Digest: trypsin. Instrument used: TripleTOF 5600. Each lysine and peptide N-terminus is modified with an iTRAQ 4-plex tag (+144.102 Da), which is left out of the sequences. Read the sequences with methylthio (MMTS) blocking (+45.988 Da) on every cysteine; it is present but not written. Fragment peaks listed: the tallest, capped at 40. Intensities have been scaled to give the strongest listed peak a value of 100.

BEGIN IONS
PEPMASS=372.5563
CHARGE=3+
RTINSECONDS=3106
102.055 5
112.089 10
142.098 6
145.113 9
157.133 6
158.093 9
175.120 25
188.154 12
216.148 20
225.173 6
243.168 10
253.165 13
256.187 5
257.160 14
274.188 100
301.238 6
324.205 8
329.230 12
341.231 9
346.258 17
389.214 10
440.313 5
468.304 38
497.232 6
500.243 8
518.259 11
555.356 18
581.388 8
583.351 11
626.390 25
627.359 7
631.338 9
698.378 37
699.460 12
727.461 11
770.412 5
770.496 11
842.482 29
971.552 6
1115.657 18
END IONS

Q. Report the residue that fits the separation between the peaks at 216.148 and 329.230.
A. Taking the difference yields 113.082, in agreement with leucine or isoleucine (L/I), residue mass 113.084.

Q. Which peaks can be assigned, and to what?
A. [(175.120, "y1 +R"), (274.188, "y2 +V"), (389.214, "y3 +D"), (518.259, "y4 +E"), (631.338, "y5 +L"), (216.148, "b1 +A"), (329.230, "b2 +L"), (243.168, "b3²⁺ +R"), (727.461, "b5 +LE"), (842.482, "b6 +D"), (158.093, "y1-NH3"), (257.160, "y2-NH3"), (500.243, "y4-H2O"), (770.412, "y6-NH3"), (468.304, "b3-NH3"), (581.388, "b4-NH3"), (188.154, "a1"), (301.238, "a2"), (699.460, "a5"), (102.055, "immonium E"), (112.089, "immonium R-NH3")]

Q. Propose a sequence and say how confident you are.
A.
1. ALRLEDVR [confident, 99%]

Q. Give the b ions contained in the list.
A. b1, b2, b3, b5 and b6.